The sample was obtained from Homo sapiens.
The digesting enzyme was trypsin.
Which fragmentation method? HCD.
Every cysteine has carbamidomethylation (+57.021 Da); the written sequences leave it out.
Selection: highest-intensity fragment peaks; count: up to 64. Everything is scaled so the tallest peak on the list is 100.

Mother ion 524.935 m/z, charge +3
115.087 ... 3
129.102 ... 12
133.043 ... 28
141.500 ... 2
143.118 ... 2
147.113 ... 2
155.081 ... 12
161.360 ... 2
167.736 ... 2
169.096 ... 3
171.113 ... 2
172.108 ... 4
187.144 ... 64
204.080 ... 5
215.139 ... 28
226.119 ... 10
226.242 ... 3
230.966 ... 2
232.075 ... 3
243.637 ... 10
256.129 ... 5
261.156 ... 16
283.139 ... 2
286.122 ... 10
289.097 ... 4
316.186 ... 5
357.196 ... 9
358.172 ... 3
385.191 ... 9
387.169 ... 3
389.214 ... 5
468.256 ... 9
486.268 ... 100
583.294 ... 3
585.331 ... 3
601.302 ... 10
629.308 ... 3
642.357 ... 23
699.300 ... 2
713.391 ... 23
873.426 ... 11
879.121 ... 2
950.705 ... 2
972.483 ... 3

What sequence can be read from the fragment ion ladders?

Precursor m/z = 524.935, charge = 3+, neutral mass = 1571.783 Da.

y series, read from the C-terminus, beginning at water plus a proton (19.018):
y1 147.113: +128.095 = K
y(n) 261.156: +114.043 = tentatively N, or G + G
y(n) 389.214: +128.058 = Q
y(n) 486.268: +97.054 = P
y(n) 585.331: +99.063 = V
y(n) 642.357: +57.026 = G
y(n) 713.391: +71.034 = A
y(n) 873.426: +160.035 = C(+57.02)
y(n) 972.483: +99.057 = V
Subtracting the last y ion from MH+: 600.31 = residues left unassigned

b ladder from the N-terminus, baseline proton = 1.007:
b2 215.139: +214.132 = tentatively L/I + T, order unknown
b3 316.186: +101.047 = T
b(n) 601.302: +285.116 = residues left unassigned

Putting the steps together: [214.132]T[285.116]VCAGVPQ[114.043]K. This is not a full sequence.

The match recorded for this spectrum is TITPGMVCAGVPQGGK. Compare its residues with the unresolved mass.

214.132 = TI (calculated 214.132)
285.116 = PGM (calculated 285.115)
114.043 = GG (calculated 114.043)
The peptide's calculated mass is 1571.780 Da.

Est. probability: 99%
Peak identities:
- 147.113: y1
- 261.156: y3
- 389.214: y4
- 486.268: y5
- 243.637: y5²⁺
- 585.331: y6
- 642.357: y7
- 713.391: y8
- 357.196: y8²⁺
- 873.426: y9
- 972.483: y10
- 629.308: y13²⁺
- 215.139: b2
- 316.186: b3
- 601.302: b6
- 129.102: y1-H2O
- 583.294: b6-H2O
- 187.144: a2
- 155.081: internal-PG
- 204.080: internal-CA-CO
- 226.119: internal-PQ
- 232.075: internal-CA
- 256.129: internal-TPG
- 283.139: internal-PQG
- 286.122: internal-PGM
- 289.097: internal-CAG
- 385.191: internal-PGMV
- 387.169: internal-TPGM
- 133.043: imm. C(cam)